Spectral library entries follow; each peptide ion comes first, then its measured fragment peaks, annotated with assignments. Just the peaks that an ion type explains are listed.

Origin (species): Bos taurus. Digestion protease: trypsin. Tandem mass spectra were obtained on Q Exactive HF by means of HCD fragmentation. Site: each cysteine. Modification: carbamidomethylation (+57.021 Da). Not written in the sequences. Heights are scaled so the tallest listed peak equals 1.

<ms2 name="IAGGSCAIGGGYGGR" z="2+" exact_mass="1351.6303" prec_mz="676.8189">
<peak_mz>157.134 175.119 185.128 232.075 242.152 273.118 289.162 509.248 566.267 606.258 617.270 623.287 736.371 807.409 967.438 1054.470 1111.487 1168.515 1239.550</peak_mz>
<height>0.21 0.10 0.16 0.04 0.04 0.04 0.05 0.06 0.16 0.04 0.06 1.00 0.48 0.35 0.25 0.12 0.09 0.40 0.19</height>
<ann>"a(2)" "y(1)" "b(2)" "internal-CA" "b(3)" "internal-AGGS" "y(3)" "y(5)" "y(6)" "y(7)-NH3" "b(7)" "y(7)" "y(8)" "y(9)" "y(10)" "y(11)" "y(12)" "y(13)" "y(14)"</ann>
</ms2>
Estimated confidence: 99%

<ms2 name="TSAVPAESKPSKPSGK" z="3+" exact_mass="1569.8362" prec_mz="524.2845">
<peak_mz>129.102 147.113 161.092 171.077 189.087 242.116 260.128 388.219 513.267 558.299 606.832 700.396 743.352</peak_mz>
<height>0.65 0.22 0.41 0.42 0.38 0.47 0.24 0.21 0.21 0.20 1.00 0.47 0.76</height>
<ann>"y(1)-H2O" "y(1)" "a(2)" "b(2)-H2O" "b(2)" "b(3)-H2O" "b(3)" "y(4)" "internal-PAESK" "y(11)^2+" "y(12)^2+" "y(7)" "b(8)"</ann>
</ms2>
Estimated confidence: 99%